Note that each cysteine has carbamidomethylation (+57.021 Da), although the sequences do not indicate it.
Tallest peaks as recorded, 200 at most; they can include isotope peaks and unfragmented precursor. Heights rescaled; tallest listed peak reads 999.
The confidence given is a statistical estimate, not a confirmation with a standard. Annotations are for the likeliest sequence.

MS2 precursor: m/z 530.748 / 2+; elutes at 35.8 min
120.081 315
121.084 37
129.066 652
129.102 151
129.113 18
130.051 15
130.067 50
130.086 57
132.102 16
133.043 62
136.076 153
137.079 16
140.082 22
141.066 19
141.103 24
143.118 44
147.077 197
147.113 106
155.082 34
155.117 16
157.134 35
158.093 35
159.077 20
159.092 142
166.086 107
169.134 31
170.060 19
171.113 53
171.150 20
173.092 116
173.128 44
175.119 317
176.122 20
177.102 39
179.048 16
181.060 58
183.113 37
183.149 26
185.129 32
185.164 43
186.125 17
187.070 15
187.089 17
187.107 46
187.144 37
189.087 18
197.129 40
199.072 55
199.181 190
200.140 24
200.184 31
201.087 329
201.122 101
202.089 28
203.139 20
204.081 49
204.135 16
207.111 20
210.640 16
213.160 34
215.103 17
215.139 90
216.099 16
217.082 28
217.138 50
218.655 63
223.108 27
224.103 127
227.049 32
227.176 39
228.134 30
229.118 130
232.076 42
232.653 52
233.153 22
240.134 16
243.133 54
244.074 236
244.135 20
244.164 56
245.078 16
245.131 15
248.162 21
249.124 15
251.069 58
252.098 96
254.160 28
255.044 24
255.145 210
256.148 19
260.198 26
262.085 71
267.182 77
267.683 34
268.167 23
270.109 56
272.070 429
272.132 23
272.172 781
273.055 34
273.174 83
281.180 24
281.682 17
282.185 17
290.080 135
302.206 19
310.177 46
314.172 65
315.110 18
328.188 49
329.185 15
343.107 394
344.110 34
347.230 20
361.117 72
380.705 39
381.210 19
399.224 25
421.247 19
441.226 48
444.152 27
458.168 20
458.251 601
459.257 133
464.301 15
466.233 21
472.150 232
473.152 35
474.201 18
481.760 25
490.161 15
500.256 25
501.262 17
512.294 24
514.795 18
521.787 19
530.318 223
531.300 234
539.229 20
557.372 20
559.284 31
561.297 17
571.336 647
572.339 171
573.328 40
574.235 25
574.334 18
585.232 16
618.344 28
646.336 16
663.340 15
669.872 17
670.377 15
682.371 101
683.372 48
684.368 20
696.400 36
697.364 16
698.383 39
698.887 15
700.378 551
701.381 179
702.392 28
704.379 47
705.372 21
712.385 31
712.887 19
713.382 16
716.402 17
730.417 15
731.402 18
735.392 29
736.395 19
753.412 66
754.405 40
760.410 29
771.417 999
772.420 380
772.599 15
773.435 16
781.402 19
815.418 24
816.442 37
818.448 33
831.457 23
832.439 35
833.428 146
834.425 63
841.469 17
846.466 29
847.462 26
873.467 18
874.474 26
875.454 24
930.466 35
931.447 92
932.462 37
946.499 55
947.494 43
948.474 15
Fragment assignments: 175.119 y1 +R, 272.172 y2 +P, 458.251 y3 +W, 571.336 y4 +L, 700.378 y5 +E, 771.417 y6 +A, 931.447 y7 +C, 290.080 b2 +EC, 361.117 b3 +A, 490.161 b4 +E, 158.093 y1-NH3, 254.160 y2-H2O, 255.145 y2-NH3, 441.226 y3-NH3, 682.371 y5-H2O, 272.070 b2-H2O, 343.107 b3-H2O, 472.150 b4-H2O, 585.232 b5-H2O, 262.085 a2, 173.092 int. AE-CO, 201.087 int. AE, 204.081 int. CA-CO, 215.139 int. EL-CO, 232.076 int. CA, 243.133 int. EL, 314.172 int. AEL, 474.201 int. CAEL, 129.113 Imm-R, 133.043 Imm-C(cam), 159.092 Imm-W, 176.122 y1 isotope, 202.089 int. AE isotope, 244.135 int. EL isotope, 256.148 y2-NH3 isotope, 273.174 y2 isotope, 344.110 b3-H2O isotope, 459.257 y3 isotope, 473.152 b4-H2O isotope, 572.339 y4 isotope, 683.372 y5-H2O isotope, 701.381 y5 isotope, 772.420 y6 isotope
Top candidate: ECAELWPR (prob. 99%)
Molecular formula: C46H69N13O14S; Theoretical neutral mass: 1059.4808 Da; Matched intensity: 52%; Backbone bonds with an ion: 7 of 7; Order not fixed by the main ion series: none

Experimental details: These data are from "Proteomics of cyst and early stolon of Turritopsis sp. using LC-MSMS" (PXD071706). Recorded for this sample: organism: Turritopsis sp; material: early stolon; treatment: mechanical injury. Peptides were produced with trypsin as the protease. MS instrument: LTQ Orbitrap | fragmentation: HCD.